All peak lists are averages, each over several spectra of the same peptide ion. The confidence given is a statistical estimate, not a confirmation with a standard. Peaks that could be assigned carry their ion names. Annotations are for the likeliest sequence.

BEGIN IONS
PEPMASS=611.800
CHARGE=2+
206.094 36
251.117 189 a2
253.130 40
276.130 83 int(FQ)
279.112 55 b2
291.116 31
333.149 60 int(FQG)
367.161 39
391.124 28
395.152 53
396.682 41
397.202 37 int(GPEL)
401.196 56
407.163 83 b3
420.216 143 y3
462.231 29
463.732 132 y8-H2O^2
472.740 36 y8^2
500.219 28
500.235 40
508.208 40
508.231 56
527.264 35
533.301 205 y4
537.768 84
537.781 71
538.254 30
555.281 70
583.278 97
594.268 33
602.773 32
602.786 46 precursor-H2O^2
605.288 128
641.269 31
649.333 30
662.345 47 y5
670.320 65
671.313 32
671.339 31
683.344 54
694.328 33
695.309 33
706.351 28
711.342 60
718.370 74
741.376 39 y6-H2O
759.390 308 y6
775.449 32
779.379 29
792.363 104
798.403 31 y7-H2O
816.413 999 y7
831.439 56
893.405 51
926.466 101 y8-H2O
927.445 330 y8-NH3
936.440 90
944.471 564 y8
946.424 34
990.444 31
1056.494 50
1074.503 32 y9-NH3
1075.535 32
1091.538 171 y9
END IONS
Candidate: MFQGPELWSK (prob. 99%)
Elemental formula: C57H83N13O15S
Calculated monoisotopic mass: 1221.5852 Da
Explained intensity: 64%

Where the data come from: The biological material was derived from Zea mays. Note that fragmentation was by CID.